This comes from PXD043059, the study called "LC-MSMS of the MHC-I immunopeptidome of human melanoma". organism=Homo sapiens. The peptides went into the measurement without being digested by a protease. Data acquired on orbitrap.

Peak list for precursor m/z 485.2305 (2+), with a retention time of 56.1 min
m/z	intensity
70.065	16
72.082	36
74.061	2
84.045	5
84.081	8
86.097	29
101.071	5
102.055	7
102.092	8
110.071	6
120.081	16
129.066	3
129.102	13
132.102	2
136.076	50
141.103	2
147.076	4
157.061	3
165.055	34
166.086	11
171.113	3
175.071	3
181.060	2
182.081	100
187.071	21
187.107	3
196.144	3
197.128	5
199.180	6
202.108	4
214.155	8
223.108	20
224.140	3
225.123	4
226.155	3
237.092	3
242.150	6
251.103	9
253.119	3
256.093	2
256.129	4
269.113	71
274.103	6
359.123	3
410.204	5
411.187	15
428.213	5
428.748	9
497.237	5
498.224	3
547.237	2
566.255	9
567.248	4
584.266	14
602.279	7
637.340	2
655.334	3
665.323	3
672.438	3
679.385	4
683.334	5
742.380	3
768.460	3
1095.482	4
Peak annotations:
ion	m/z
y1+	182.081
y2+	269.113
b2+	242.150
b4+	428.213
b6+	602.279
y2-H2O+	251.103
b2-H2O+	224.140
b2-NH3+	225.123
b4-H2O+	410.204
b4-NH3+	411.187
b5-H2O+	497.237
b5-NH3+	498.224
b6-H2O+	584.266
b7-H2O+	683.334
a1+	101.071
a2+	214.155
internal SS-CO	147.076
internal SS-H2O	157.061
internal LG	171.113
internal SS	175.071
internal GE	187.071
internal SV	187.107
internal GES-H2O	256.093
internal GES	274.103
imm. V	72.082
imm. E-H2O	84.045
imm. L/I	86.097
imm. E	102.055
imm. Y	136.076
Plausible peptides:
- QLGESSVSY (0.99)
Molecular formula: C41H64N10O17 | Theoretical neutral mass: 968.4451 Da | Error: +1.4 ppm | Protein: Ventricular zone-expressed PH domain-containing protein homolog 1 (VEPH1, Q14D04) | Residues: 502-510 | Protein's organism: Homo sapiens | Residues the ladder does not order: Q1-L2, G3-E4